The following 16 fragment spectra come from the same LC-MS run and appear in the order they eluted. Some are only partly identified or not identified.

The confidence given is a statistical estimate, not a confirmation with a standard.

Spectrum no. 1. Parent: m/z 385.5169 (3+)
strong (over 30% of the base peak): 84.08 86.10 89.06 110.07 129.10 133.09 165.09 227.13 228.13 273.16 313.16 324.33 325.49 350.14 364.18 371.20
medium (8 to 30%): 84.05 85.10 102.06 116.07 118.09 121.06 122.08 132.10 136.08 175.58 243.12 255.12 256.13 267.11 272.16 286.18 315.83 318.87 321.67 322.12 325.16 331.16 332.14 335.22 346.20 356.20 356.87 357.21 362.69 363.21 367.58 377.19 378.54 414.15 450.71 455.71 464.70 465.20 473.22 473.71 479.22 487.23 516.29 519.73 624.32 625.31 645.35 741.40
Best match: M(ox)EHPQRQNV, 85%
Modified residues: oxidation on M1
Calculated mass: 1153.5298 Da
Intensity explained: 21%
Observed mass: 1153.529 Da
Fragment matches: immonium E-H2O = 84.05, immonium E = 102.06, immonium H = 110.07, y1 = 118.09, b3-CH4SO = 350.14, y6-NH3²⁺ = 362.69, p-CH4SO³⁺ = 364.18, y6²⁺ = 371.20, b3 = 414.15, y4 = 516.29, y6 = 741.40

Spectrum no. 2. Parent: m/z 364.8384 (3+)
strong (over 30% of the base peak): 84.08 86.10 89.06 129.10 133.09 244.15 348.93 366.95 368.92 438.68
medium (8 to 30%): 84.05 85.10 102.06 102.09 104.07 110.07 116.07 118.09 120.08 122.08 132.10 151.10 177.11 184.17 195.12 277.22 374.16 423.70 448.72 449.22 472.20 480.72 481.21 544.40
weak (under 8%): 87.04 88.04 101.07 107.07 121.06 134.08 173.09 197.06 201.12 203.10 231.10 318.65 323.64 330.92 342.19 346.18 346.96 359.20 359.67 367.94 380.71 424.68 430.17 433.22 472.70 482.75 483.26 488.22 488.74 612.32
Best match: TEHNHQEVV, 85%
Modified residues: none
Calculated mass: 1091.4996 Da
Intensity explained: 14%
Observed mass: 1091.493 Da
Fragment matches: immonium E-H2O = 84.05, immonium Q = 101.07, immonium E = 102.06, immonium H = 110.07, y1 = 118.09, a2 = 203.10, b2 = 231.10, b6²⁺ = 374.16, b7-NH3²⁺ = 430.17, b7²⁺ = 438.68, b8²⁺ = 488.22

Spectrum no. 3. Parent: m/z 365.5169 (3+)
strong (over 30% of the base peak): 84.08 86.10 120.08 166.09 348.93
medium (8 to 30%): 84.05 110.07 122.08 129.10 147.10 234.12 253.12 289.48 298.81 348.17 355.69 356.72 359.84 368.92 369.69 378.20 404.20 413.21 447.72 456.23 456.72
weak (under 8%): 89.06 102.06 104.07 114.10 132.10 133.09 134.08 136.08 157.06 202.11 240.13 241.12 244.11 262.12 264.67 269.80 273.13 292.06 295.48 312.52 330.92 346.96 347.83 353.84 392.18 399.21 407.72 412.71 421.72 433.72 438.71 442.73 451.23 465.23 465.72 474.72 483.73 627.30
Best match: KEFRGHSSF, 95%
Modified residues: none
Calculated mass: 1093.5305 Da
Intensity explained: 48%
Observed mass: 1093.529 Da
Fragment matches: immonium E-H2O = 84.05, immonium K-NH3 = 84.08, immonium E = 102.06, immonium H = 110.07, immonium F = 120.08, y1 = 166.09, b2-H2O = 240.13, b2-NH3 = 241.12, y2 = 253.12, p-NH3³⁺ = 359.84, b6-NH3²⁺ = 369.69, b6²⁺ = 378.20, b7-H2O²⁺ = 412.71, b7-NH3²⁺ = 413.21, b7²⁺ = 421.72, b8-H2O²⁺ = 456.23, b8-NH3²⁺ = 456.72, b8²⁺ = 465.23, y8-H2O²⁺ = 474.72, y8²⁺ = 483.73

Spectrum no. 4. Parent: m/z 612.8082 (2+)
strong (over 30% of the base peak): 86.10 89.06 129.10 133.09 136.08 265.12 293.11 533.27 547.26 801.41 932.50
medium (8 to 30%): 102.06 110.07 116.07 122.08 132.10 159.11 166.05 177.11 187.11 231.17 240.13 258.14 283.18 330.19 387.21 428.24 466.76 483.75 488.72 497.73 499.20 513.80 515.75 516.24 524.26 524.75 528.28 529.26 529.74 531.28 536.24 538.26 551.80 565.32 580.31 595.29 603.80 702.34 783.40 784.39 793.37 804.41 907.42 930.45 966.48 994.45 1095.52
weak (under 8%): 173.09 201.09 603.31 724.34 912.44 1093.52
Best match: YEKDKENSVL, 99%
Modified residues: none
Calculated mass: 1223.6034 Da
Intensity explained: 47%
Observed mass: 1223.602 Da
Fragment matches: immonium L/I = 86.10, immonium E = 102.06, y1 = 132.10, immonium Y = 136.08, internal SV-CO = 159.11, internal SV = 187.11, y2 = 231.17, internal EK-H2O = 240.13, internal EK = 258.14, a2 = 265.12, b2 = 293.11, y8²⁺ = 466.76, b8-H2O²⁺ = 488.72, b8²⁺ = 497.73, y9²⁺ = 531.28, b4 = 536.24, b9-H2O²⁺ = 538.26, b9²⁺ = 547.26, p-H2O²⁺ = 603.80, b6 = 793.37, y7 = 804.41, b7 = 907.42, y8 = 932.50, b8 = 994.45, b9 = 1093.52

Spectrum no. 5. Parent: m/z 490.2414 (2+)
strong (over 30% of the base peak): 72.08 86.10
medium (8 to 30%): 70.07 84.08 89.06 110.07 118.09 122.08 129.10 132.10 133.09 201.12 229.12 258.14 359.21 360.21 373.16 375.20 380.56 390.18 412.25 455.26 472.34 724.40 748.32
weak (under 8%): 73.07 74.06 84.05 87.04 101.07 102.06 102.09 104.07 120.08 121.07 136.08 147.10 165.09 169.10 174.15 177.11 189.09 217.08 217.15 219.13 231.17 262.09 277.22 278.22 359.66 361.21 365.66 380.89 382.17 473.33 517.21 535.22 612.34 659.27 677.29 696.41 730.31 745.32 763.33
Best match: VESVM(ox)NSVV, 70%
Observed mass: 978.468 Da
Fragment matches: immonium V = 72.08, immonium E-H2O = 84.05, immonium E = 102.06, y1 = 118.09, a2 = 201.12, y2 = 217.15, b2 = 229.12, b6-NH3 = 659.27, b7-H2O = 745.32, b7 = 763.33

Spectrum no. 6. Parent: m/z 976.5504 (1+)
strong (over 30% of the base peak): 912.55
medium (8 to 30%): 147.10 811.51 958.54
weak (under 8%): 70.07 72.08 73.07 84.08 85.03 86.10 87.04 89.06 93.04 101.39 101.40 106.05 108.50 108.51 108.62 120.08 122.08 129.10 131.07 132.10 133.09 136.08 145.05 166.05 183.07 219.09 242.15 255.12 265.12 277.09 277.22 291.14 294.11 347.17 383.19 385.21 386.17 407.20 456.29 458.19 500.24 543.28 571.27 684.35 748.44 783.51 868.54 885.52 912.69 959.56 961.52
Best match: VERVITIM(ox), 90%
Modified residues: oxidation on M8
Calculated mass: 975.5423 Da
Intensity explained: 53%
Observed mass: 975.543 Da
Fragment matches: immonium V = 72.08, immonium L/I = 86.10, y1 = 166.05, b3 = 385.21, y6 = 748.44, a7 = 783.51, b7 = 811.51, p-CH4SO = 912.55, p-H2O = 958.54

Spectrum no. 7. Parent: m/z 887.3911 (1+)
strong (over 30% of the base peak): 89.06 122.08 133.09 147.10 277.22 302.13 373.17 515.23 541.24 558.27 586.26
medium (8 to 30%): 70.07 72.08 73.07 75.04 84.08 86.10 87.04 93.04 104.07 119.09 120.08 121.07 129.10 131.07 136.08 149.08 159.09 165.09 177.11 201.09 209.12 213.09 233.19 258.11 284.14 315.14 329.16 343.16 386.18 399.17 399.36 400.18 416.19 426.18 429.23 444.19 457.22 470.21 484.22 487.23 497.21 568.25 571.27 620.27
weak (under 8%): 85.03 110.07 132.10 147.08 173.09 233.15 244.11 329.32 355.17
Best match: AEGWAAPDA, 98%
Modified residues: none
Calculated mass: 886.3821 Da
Intensity explained: 40%
Observed mass: 886.384 Da
Fragment matches: immonium P = 70.07, immonium W = 159.09, a2 = 173.09, b2 = 201.09, b3 = 258.11, y3 = 302.13, internal GWA = 315.14, y4 = 373.17, internal GWAA = 386.18, a4 = 416.19, b4-H2O = 426.18, b4 = 444.19, a5 = 487.23, b5-H2O = 497.21, b5 = 515.23, a6 = 558.27, b6-H2O = 568.25, b6 = 586.26

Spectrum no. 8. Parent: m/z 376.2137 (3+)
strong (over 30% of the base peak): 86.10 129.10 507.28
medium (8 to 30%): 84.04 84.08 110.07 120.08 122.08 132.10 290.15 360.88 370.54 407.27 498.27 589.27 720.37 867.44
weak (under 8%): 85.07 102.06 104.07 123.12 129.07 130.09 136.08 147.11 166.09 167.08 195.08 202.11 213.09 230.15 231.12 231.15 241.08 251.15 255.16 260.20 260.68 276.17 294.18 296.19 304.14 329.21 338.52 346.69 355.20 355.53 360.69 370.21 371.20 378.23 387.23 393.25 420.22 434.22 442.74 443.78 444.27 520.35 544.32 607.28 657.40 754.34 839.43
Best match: (pyro)-QETKHIFKI, 99%
Modified residues: cyclisation to pyroglutamate on the N-terminus
Calculated mass: 1125.6182 Da
Intensity explained: 59%
Observed mass: 1125.619 Da
Fragment matches: a1 = 84.04, immonium K-NH3 = 84.08, immonium L/I = 86.10, immonium E = 102.06, immonium H = 110.07, immonium F = 120.08, y1 = 132.10, a2 = 213.09, internal TK = 230.15, b2 = 241.08, internal HI = 251.15, y2 = 260.20, y4²⁺ = 260.68, internal FK = 276.17, y7³⁺ = 296.19, b5²⁺ = 304.14, y5²⁺ = 329.21, b6²⁺ = 360.69, p-H2O³⁺ = 370.21, p-NH3³⁺ = 370.54, y6²⁺ = 393.25, y3 = 407.27, b7²⁺ = 434.22, y7²⁺ = 443.78, b8²⁺ = 498.27, y4 = 520.35, b5-H2O = 589.27, b5 = 607.28, b6 = 720.37, b7 = 867.44

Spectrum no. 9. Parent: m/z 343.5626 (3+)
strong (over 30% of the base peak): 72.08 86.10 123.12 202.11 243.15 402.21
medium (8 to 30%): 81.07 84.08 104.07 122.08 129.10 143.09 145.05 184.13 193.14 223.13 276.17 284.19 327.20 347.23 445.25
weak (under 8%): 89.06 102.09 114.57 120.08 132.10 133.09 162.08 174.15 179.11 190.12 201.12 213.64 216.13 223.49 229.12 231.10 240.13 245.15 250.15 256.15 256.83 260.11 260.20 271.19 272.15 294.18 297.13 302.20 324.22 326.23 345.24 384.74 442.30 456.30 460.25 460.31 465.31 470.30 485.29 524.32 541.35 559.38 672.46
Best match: VEKLVLSKL, 99%
Modified residues: none
Calculated mass: 1027.6641 Da
Intensity explained: 20%
Observed mass: 1027.666 Da
Fragment matches: immonium V = 72.08, immonium K-NH3 = 84.08, immonium L/I = 86.10, y1 = 132.10, a2 = 201.12, b2 = 229.12, y2 = 260.20, y5-H2O²⁺ = 271.19, y3 = 347.23, y4-H2O = 442.30, y8-H2O²⁺ = 456.30, y4 = 460.31, y8²⁺ = 465.31, b4 = 470.30, y5 = 559.38, y6 = 672.46

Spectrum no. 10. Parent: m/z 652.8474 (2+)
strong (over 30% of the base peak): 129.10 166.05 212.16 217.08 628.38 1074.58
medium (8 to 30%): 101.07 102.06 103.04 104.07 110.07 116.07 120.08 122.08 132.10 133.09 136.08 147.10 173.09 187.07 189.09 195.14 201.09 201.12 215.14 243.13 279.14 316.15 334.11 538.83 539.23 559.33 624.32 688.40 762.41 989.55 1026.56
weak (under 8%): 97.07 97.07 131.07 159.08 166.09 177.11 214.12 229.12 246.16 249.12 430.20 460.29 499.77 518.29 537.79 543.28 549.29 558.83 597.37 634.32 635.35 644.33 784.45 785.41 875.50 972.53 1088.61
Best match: SEVNLKLQNIM(ox), 99%
Modified residues: oxidation on M11
Calculated mass: 1303.6806 Da
Intensity explained: 29%
Observed mass: 1303.680 Da
Fragment matches: immonium Q = 101.07, immonium E = 102.06, y1 = 166.05, a2 = 189.09, y2-CH4SO = 215.14, b2 = 217.08, y2 = 279.14, b3 = 316.15, b4 = 430.20, b5 = 543.28, y5 = 634.32, p-NH3²⁺ = 644.33, y6 = 762.41, b7 = 784.45, y7 = 875.50, y8-NH3 = 972.53, y8 = 989.55, b9 = 1026.56, y9 = 1088.61

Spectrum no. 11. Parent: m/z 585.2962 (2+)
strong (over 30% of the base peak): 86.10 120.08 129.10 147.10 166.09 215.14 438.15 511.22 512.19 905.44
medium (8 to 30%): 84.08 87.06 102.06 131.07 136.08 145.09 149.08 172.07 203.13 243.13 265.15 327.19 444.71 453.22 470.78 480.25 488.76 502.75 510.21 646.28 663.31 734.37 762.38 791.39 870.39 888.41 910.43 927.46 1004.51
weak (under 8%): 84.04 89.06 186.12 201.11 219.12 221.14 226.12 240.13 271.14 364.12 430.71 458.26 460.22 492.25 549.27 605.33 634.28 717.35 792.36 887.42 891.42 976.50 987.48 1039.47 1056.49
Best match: LEKSFEGNVF, 99%
Modified residues: none
Calculated mass: 1168.5764 Da
Intensity explained: 59%
Observed mass: 1168.578 Da
Fragment matches: immonium E-H2O = 84.04, immonium K-NH3 = 84.08, immonium L/I = 86.10, immonium N = 87.06, immonium E = 102.06, immonium F = 120.08, y1 = 166.09, internal GN = 172.07, a2 = 215.14, b2 = 243.13, y2 = 265.15, internal GNV = 271.14, b8-NH3²⁺ = 444.71, b8²⁺ = 453.22, b4 = 458.26, internal EKSF = 492.25, b9²⁺ = 502.75, b5 = 605.33, b6-NH3 = 717.35, b6 = 734.37, b7 = 791.39, b8-H2O = 887.42, b8-NH3 = 888.41, b8 = 905.44, y8-NH3 = 910.43, y8 = 927.46, b9-NH3 = 987.48, b9 = 1004.51, y9-NH3 = 1039.47, y9 = 1056.49

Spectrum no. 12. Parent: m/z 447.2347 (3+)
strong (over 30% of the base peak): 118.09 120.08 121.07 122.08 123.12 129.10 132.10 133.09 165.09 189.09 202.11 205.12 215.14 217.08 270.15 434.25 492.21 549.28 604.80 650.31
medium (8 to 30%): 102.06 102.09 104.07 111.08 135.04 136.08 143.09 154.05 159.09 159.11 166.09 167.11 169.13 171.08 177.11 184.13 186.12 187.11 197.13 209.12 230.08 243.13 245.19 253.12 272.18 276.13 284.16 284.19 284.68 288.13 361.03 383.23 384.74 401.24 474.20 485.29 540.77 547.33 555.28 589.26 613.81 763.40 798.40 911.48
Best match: LEWLDKSKSSF, 99%
Modified residues: none
Calculated mass: 1338.6820 Da
Intensity explained: 22%
Observed mass: 1338.682 Da
Fragment matches: immonium E = 102.06, immonium F = 120.08, immonium W = 159.09, y1 = 166.09, a2 = 215.14, b2 = 243.13, y2 = 253.12, y9-NH3²⁺ = 540.77, y9²⁺ = 549.28, y5 = 555.28, y10-H2O²⁺ = 604.80, y10²⁺ = 613.81, y7 = 798.40, y8 = 911.48

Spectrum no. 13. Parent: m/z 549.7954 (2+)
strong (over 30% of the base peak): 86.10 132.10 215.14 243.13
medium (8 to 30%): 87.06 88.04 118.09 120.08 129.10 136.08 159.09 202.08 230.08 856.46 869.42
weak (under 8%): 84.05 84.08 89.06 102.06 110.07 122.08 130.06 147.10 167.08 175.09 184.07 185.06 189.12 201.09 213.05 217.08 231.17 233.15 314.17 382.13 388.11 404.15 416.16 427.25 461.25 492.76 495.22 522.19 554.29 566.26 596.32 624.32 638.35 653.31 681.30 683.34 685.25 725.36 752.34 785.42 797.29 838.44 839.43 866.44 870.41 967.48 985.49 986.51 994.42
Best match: IEAFKNYTL, 99%
Modified residues: none
Calculated mass: 1097.5757 Da
Intensity explained: 59%
Observed mass: 1097.576 Da
Fragment matches: immonium E-H2O = 84.05, immonium K-NH3 = 84.08, immonium L/I = 86.10, immonium N = 87.06, immonium E = 102.06, immonium F = 120.08, y1 = 132.10, immonium Y = 136.08, internal EA = 201.09, a2 = 215.14, y2 = 233.15, b2 = 243.13, b3 = 314.17, internal AFKN = 461.25, y5 = 638.35, y6 = 785.42, y7-H2O = 838.44, y7-NH3 = 839.43, y7 = 856.46, b7 = 866.44, b8 = 967.48, y8 = 985.49
Probably mixed in: NDWEDHLAV, charge 2, m/z 549.75; its peaks: y1 = 118.09, y2 = 189.12, b2 = 230.08, b3 = 416.16, y6 = 683.34, b6 = 797.29, y7 = 869.42

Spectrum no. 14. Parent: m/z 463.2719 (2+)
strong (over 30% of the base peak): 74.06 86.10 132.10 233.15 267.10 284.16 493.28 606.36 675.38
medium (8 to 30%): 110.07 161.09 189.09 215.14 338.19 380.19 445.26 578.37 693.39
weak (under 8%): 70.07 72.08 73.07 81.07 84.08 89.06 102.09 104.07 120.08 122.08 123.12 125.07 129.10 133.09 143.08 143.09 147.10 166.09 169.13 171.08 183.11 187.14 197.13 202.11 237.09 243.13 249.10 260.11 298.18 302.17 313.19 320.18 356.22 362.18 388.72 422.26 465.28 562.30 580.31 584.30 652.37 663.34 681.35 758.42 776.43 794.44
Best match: HELLISTL, 99%
Modified residues: none
Calculated mass: 924.5280 Da
Intensity explained: 68%
Observed mass: 924.529 Da
Fragment matches: immonium T = 74.06, immonium L/I = 86.10, immonium H = 110.07, y1 = 132.10, internal ST-CO = 161.09, internal ST-H2O = 171.08, internal ST = 189.09, y2-H2O = 215.14, y2 = 233.15, internal EL = 243.13, b2-H2O = 249.10, y3-H2O = 302.17, y3 = 320.18, b6-H2O²⁺ = 338.19, internal ELL = 356.22, b3-H2O = 362.18, b3 = 380.19, b7-H2O²⁺ = 388.72, a4 = 465.28, b4 = 493.28, a5 = 578.37, b5 = 606.36, b6-H2O = 675.38, b6 = 693.39, b7-H2O = 776.43, b7 = 794.44

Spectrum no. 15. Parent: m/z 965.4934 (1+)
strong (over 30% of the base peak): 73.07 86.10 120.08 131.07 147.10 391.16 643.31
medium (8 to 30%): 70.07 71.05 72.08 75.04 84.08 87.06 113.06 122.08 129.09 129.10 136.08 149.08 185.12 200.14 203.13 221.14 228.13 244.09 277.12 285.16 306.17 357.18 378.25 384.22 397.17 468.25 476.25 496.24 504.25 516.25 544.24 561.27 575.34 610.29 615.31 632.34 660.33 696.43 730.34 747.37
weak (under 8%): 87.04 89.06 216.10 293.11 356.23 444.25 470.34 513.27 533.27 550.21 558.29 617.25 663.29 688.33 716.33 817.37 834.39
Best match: FENLGVSSL, 99%
Modified residues: none
Calculated mass: 964.4866 Da
Intensity explained: 42%
Observed mass: 964.486 Da
Fragment matches: immonium V = 72.08, immonium L/I = 86.10, immonium N = 87.06, immonium F = 120.08, b2 = 277.12, internal NLG = 285.16, y3 = 306.17, internal ENL = 357.18, internal NLGV = 384.22, b3 = 391.16, a4 = 476.25, b4 = 504.25, a5 = 533.27, b5-NH3 = 544.24, b5 = 561.27, y6 = 575.34, a6 = 632.34, b6-NH3 = 643.31, b6 = 660.33, b7-NH3 = 730.34, b7 = 747.37, b8-NH3 = 817.37, b8 = 834.39

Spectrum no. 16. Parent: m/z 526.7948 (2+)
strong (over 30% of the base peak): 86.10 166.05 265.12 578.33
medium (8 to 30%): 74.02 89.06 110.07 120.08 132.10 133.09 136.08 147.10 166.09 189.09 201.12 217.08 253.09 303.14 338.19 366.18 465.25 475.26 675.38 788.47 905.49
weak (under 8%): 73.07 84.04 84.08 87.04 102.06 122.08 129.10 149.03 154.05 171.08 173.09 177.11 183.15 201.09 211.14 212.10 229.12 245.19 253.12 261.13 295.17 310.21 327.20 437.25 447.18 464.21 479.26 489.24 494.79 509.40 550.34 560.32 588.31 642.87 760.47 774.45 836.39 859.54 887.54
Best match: HDLVLPLVM(ox), 99%
Modified residues: oxidation on M9
Calculated mass: 1051.5736 Da
Intensity explained: 61%
Observed mass: 1051.575 Da
Fragment matches: immonium L/I = 86.10, y1-CH4SO = 102.06, immonium H = 110.07, y1 = 166.05, internal LP-CO = 183.15, y2-CH4SO = 201.12, internal LP = 211.14, internal DL = 229.12, b2 = 253.09, y2 = 265.12, internal VLP = 310.21, b6²⁺ = 338.19, b3 = 366.18, a4 = 437.25, b4 = 465.25, y4 = 475.26, p-CH4SO²⁺ = 494.79, a5 = 550.34, b5-H2O = 560.32, b5 = 578.33, b6 = 675.38, a7 = 760.47, b7 = 788.47, a8 = 859.54, b8 = 887.54

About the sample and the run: The sample was taken from Homo sapiens. Experimental condition: strain: HMy2.C1R transfected with HLA-B*40:02; material: B lymphoblastoid cells; extract: HLA class I-bound peptides (W6/32 immunoaffinity, acid elution). No protease digestion was performed before the peptides were measured. The instrument was Q Exactive, and the fragmentation method was HCD.